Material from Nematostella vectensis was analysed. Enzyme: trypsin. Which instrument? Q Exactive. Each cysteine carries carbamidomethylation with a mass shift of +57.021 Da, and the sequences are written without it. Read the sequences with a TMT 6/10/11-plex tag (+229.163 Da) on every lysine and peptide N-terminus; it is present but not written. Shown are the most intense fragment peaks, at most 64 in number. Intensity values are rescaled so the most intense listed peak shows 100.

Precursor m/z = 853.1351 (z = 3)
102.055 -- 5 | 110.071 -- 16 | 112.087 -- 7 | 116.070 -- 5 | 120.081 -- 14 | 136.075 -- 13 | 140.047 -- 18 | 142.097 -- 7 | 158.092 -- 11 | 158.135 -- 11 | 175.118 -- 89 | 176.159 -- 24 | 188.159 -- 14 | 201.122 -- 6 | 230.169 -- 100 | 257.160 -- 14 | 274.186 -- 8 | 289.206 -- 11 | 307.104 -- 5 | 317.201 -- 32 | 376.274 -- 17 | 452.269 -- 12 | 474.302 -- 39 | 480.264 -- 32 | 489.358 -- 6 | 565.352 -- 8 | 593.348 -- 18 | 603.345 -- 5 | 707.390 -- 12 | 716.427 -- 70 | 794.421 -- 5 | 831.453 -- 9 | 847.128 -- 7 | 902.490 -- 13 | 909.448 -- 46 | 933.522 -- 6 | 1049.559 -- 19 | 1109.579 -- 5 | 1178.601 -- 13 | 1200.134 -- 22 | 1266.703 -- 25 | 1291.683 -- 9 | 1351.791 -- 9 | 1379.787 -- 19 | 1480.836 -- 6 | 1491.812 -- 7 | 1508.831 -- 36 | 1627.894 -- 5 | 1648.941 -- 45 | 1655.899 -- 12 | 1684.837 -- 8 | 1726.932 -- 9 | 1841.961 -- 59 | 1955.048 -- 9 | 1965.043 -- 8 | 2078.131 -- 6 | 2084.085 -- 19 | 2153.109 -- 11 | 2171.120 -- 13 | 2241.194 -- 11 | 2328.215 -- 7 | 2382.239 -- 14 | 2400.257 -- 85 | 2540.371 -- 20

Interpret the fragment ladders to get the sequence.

Since the precursor at m/z 853.1351 has charge 3+, its neutral mass is 2556.383 Da.

y ladder (C-terminus first), start = water + proton (19.018):
y1 175.118: +156.100 = R
y2 274.186: +99.068 = V
y4 474.302: +200.116 = a gap that may be L/I + S, or T + V (this step gives no order)
y5 603.345: +129.043 = E
y6 716.427: +113.082 = L/I
y7 831.453: +115.026 = D
y8 902.490: +71.037 = A
y9 1049.559: +147.069 = F
y10 1178.601: +129.042 = E
y11 1291.683: +113.082 = L/I
y12 1648.941: +357.258 = K(+229.16)
y? 1965.043: +316.102 = unidentified residues
y? 2078.131: +113.088 = L/I
y? 2241.194: +163.063 = Y
Last y -> MH+ (whole peptide): 316.20 = S with the terminal +229.16

b series, N-terminal end first, starting from the mass of a proton (1.007):
b1 317.201: +316.194 = S with the terminal +229.16
b2 480.264: +163.063 = Y
b3 593.348: +113.084 = L/I
b4 707.390: +114.042 = N
b5 794.421: +87.031 = S
b6 909.448: +115.027 = D
b7 1266.703: +357.255 = K(+229.16)
b8 1379.787: +113.084 = L/I
b9 1508.831: +129.044 = E
b10 1655.899: +147.068 = F
b11 1726.932: +71.033 = A
b12 1841.961: +115.029 = D
b13 1955.048: +113.087 = L/I
b14 2084.085: +129.037 = E
b15 2171.120: +87.035 = S
MH+ - H2O - last b ion: 368.26 = unidentified residues

Between the cleavages of b 2171.120 and y 274.186, by the precursor mass: 113.09 = L/I

The match is SYINSDKLEFADLESIVR (calculated mass 2556.384 Da). The ladders do not distinguish L from I.

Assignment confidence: high
Peaks accounted for:
230.169 intact tag
175.118 y1
716.427 y6
1841.961 b12
909.448 b6
1648.941 y12
474.302 y4
1508.831 b9
480.264 b2
317.201 b1
1266.703 b7
2084.085 b14
1049.559 y9
1379.787 b8
593.348 b3
257.160 y2-17
120.081 imm(F)
1178.601 y10
136.075 imm(Y)
902.490 y8
2171.120 b15
452.269 a2
1655.899 b10
707.390 b4
2153.109 b15-18
158.092 y1-17
289.206 a1
2241.194 y17
831.453 y7
1291.683 y11
1351.791 a8
1955.048 b13
1726.932 b11
565.352 a3
1965.043 y15
274.186 y2
1491.812 b9-17
847.128 precursor-18^3
112.087 imm(R-17)
201.122 SI internal
2078.131 y16
1480.836 a9
794.421 b5
1627.894 a10
102.055 imm(E)
603.345 y5